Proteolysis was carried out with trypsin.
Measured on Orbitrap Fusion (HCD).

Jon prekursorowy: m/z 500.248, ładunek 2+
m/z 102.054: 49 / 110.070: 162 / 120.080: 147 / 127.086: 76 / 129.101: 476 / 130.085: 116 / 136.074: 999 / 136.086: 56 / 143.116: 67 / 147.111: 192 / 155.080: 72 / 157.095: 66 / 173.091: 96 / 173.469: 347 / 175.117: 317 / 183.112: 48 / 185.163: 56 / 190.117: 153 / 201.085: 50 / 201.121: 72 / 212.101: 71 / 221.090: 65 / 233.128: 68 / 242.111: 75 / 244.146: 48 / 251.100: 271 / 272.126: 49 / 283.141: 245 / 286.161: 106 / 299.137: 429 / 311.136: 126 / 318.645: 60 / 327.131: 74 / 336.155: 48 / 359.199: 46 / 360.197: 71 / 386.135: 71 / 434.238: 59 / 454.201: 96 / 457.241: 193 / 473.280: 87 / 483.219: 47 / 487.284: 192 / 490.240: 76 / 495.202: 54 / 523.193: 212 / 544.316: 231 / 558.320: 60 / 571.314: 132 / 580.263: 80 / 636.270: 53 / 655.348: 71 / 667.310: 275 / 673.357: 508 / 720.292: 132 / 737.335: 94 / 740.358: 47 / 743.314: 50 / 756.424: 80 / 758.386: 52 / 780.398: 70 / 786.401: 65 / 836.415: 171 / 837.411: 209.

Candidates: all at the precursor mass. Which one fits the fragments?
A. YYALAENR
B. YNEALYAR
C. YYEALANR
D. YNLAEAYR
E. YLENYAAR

C, YYEALANR.

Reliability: very high
Matched peaks:
mz,ion
102.054,imm E
136.074,imm Y
175.117,y1
299.137,a2
327.131,b2
360.197,y3
473.280,y4
544.316,y5
655.348,y6-H2O
673.357,y6
836.415,y7